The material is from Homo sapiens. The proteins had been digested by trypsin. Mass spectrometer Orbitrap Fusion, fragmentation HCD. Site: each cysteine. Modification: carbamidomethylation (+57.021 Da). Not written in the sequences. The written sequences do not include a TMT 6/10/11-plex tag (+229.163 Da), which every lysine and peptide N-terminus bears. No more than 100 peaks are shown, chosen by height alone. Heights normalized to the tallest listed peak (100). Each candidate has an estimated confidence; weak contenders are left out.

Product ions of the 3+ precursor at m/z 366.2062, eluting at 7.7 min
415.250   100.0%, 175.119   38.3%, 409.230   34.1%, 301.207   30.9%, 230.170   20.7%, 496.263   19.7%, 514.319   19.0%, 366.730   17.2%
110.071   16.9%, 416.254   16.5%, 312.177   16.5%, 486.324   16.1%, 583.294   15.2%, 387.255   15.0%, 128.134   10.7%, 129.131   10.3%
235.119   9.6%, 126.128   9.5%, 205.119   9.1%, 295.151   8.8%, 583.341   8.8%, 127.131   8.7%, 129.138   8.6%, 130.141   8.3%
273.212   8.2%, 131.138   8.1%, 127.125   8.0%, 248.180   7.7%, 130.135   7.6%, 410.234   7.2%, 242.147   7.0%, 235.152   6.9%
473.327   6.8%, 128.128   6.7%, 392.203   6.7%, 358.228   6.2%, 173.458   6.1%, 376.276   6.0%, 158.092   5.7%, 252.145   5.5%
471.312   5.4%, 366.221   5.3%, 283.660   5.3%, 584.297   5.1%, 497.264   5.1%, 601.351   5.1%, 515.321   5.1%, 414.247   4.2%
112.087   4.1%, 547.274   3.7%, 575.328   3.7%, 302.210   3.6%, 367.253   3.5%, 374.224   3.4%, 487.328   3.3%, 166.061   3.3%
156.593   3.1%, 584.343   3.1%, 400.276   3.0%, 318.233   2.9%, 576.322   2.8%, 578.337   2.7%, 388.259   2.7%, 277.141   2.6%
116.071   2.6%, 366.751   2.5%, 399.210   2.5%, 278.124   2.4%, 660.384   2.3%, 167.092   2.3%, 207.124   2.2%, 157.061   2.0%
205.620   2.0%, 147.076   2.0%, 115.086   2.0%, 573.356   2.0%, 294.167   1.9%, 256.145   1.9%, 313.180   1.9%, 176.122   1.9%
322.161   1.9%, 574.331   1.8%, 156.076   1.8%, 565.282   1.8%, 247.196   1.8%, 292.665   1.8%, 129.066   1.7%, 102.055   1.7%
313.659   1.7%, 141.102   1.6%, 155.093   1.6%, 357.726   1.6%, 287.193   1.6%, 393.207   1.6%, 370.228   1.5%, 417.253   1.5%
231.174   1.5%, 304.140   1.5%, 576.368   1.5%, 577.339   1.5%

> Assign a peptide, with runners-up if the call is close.
ANVSSPHR [99%]

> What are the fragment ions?
H immonium = 110.071, R-NH3 immonium = 112.087, tag reporter = 126.128, tag reporter = 127.125, tag reporter = 127.131, tag reporter = 128.128, tag reporter = 128.134, tag reporter = 129.131, tag reporter = 129.138, tag reporter = 130.135, tag reporter = 130.141, tag reporter = 131.138, y2++ = 156.593, y1-NH3 = 158.092, y1 = 175.119, y1 M+1 = 176.122, y3++ = 205.119, y3++ M+1 = 205.620, int. PH-CO = 207.124, whole tag = 230.170, whole tag M+1 = 231.174, int. PH = 235.119, a1 = 273.212, y2-H2O = 294.167, y2-NH3 = 295.151, b1 = 301.207, b1 M+1 = 302.210, y2 = 312.177, y2 M+1 = 313.180, a2 = 387.255, a2 M+1 = 388.259, y3-NH3 = 392.203, y3-NH3 M+1 = 393.207, y3 = 409.230, y3 M+1 = 410.234, b2 = 415.250, b2 M+1 = 416.254, b2 M+2 = 417.253, a3 = 486.324, a3 M+1 = 487.328, y4 = 496.263, y4 M+1 = 497.264, b3 = 514.319, b3 M+1 = 515.321, y5-H2O = 565.282, a4 = 573.356, y5 = 583.294, b4-H2O = 583.341, y5 M+1 = 584.297, b4-H2O M+1 = 584.343, b4 = 601.351

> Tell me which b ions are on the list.
b1, b2, b3 and b4.

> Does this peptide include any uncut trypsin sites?
None were missed.